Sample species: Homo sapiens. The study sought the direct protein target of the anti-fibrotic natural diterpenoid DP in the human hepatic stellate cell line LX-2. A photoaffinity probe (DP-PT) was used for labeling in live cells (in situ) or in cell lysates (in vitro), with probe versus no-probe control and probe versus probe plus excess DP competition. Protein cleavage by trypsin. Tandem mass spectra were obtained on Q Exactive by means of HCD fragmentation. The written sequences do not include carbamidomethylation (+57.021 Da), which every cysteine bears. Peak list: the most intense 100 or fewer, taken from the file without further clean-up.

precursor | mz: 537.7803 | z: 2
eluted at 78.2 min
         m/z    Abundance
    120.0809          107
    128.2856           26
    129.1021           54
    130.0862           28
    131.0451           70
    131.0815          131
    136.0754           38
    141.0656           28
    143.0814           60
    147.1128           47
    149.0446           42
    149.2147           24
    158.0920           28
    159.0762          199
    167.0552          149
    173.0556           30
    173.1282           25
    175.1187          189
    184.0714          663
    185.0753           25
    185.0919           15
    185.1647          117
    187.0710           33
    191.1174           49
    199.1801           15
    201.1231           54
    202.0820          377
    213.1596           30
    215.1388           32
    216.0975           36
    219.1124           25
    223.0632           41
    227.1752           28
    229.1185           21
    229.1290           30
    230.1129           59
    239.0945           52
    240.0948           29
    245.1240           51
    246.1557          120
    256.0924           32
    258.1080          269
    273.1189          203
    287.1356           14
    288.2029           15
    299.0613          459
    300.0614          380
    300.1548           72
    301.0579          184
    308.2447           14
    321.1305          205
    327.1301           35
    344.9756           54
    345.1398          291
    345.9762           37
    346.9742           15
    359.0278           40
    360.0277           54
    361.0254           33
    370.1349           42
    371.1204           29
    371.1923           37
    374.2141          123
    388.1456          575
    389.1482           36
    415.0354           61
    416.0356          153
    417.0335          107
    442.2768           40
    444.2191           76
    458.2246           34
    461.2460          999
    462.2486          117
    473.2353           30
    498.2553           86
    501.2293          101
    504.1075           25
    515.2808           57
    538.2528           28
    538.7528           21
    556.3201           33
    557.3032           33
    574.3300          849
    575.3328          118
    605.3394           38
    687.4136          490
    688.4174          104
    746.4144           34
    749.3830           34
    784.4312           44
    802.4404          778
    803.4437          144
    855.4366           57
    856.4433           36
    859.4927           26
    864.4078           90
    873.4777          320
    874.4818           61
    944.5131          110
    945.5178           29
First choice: [+43.0058]-SAADLISQAR
Certainty: 90%
Mods: carbamylation on the N-terminus | Formula: C43H75N15O17 | Calculated mass: 1073.5465 Da | Precursor mass error: -0.5 ppm | Backbone bonds with an ion: 9 of 9 | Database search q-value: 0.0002 | Precursor neutral mass: 1073.546 Da | Stretches of unproven order: none
Labelled peaks: 131.0451 is b1+, 143.0814 is int AA, 158.0920 is y1-NH3+, 159.0762 is int AD-CO, 173.1282 is int IS-CO, 175.1187 is y1+, 184.0714 is b2-H2O+, 185.0753 is b2-H2O+ M+1, 187.0710 is int AD, 199.1801 is int LI-CO, 201.1231 is int IS, 202.0820 is b2+, 216.0975 is int SQ, 227.1752 is int LI, 229.1185 is int DL, 229.1290 is y2-NH3+, 245.1240 is a3+, 246.1557 is y2+, 258.1080 is int AAD, 273.1189 is b3+, 287.1356 is int SQA, 300.1548 is int ADL, 370.1349 is b4-H2O+, 371.1923 is int AADL, 374.2141 is y3+, 388.1456 is b4+, 389.1482 is b4+ M+1, 444.2191 is y4-NH3+, 461.2460 is y4+, 462.2486 is y4+ M+1, 473.2353 is a5+, 501.2293 is b5+, 556.3201 is y5-H2O+, 557.3032 is y5-NH3+, 574.3300 is y5+, 575.3328 is y5+ M+1, 687.4136 is y6+, 688.4174 is y6+ M+1, 784.4312 is y7-H2O+, 802.4404 is y7+, 803.4437 is y7+ M+1, 873.4777 is y8+, 874.4818 is y8+ M+1, 944.5131 is y9+, 945.5178 is y9+ M+1